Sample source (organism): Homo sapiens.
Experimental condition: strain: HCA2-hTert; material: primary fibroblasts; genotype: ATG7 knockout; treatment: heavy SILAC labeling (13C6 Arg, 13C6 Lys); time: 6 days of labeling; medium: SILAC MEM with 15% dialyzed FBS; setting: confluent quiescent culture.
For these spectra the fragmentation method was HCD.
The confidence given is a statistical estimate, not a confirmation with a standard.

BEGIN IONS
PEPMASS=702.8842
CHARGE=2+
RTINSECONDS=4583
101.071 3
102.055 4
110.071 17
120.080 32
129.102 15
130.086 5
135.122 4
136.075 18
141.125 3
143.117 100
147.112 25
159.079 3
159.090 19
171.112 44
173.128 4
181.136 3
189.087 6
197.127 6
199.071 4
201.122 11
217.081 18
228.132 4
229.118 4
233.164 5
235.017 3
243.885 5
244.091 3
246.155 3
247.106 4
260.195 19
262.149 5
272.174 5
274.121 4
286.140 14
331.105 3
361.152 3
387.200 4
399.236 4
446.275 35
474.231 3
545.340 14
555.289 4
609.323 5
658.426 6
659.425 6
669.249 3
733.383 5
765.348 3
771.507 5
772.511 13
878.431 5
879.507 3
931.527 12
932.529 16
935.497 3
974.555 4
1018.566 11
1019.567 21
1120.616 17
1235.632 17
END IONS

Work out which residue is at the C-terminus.
Lysine, i.e. K.

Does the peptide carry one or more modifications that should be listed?
Yes, the peptide bears carbamidomethylation on C6.

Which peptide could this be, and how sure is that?
GLDTSC[Carbamidomethyl]ILVWLK
Est. probability: 0.99
Close rivals: none found

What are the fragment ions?
a2: 143.117
b2: 171.112
y3: 446.275
y1: 147.112
y2: 260.195
W immonium: 159.090
internal DT: 217.081
y1-H2O: 129.102
y4: 545.340
b3: 286.140
y7: 931.527
y8: 1018.566
internal LD-CO: 201.122
y5: 658.426
internal TS: 189.087
y6: 771.507
y1-NH3: 130.086
internal LD: 229.118
internal DT-H2O: 199.071
internal LVW: 399.236
internal C[Carbamidomethyl]IL: 387.200
internal C[Carbamidomethyl]I: 274.121
internal SC[Carbamidomethyl]I: 361.152
internal SC[Carbamidomethyl]IL: 474.231